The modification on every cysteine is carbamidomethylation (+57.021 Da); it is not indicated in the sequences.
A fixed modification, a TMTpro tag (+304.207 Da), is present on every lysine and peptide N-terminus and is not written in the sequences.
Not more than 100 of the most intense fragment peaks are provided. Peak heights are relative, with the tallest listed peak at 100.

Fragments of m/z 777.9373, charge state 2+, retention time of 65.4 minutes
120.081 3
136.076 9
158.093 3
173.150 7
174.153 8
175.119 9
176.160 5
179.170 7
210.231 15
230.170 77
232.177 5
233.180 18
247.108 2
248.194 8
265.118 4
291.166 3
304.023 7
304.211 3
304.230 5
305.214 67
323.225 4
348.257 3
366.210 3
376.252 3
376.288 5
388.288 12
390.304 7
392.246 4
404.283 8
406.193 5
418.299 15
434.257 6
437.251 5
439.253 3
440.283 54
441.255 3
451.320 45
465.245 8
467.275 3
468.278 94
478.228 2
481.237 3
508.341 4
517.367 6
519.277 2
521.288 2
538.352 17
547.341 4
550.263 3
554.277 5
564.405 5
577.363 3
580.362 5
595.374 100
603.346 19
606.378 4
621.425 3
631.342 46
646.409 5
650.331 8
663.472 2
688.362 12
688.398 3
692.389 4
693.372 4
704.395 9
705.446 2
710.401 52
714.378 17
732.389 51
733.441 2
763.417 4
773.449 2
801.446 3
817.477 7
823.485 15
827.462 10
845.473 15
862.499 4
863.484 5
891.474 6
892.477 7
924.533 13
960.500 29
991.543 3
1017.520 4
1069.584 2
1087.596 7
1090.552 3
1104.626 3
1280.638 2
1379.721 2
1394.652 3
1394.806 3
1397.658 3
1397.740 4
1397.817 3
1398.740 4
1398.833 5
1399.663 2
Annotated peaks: y1 +K at 451.320; y2 +S at 538.352; y3 +G at 595.374; y4 +N[Deamidated] at 710.401; y5 +L at 823.485; y6 +T at 924.533; y7 +Y at 1087.596; b1 +Y at 468.278; b2 +Y at 631.342; b3 +T at 732.389; b4 +L at 845.473; b5 +N[Deamidated] at 960.500; b6 +G at 1017.520; y3-H2O at 577.363; y4-H2O at 692.389; y4-NH3 at 693.372; y7-H2O at 1069.584; b3-H2O at 714.378; b4-H2O at 827.462; a1 at 440.283; a2 at 603.346; a3 at 704.395; a4 at 817.477; internal-YT-H2O at 247.108; internal-YT at 265.118; Imm-Y at 136.076; intact tag at 305.214
Best candidate: YYTLN[Deamidated]GSK (very strong)
Chemical formula: C59[13C]14H113N11[15N]4O21
Calculated monoisotopic mass: 1553.8587 Da
Precursor error: +0.9 ppm
Intensity explained: 62%
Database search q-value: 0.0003
Protein's organism: Rattus norvegicus
Observed mass: 1553.860 Da
Order not shown by the fragments: none

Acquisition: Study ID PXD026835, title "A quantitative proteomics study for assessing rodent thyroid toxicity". The sample under study is from Rattus norvegicus. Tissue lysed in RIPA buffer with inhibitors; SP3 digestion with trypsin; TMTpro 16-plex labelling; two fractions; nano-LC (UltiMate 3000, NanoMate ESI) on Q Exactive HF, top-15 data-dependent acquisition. Recorded for this sample: strain: Wistar (RjHan:WI), male; material: liver; fraction: 1. Digestion of the proteins employed trypsin. Spectra were acquired by HCD fragmentation; the instrument was Q Exactive HF.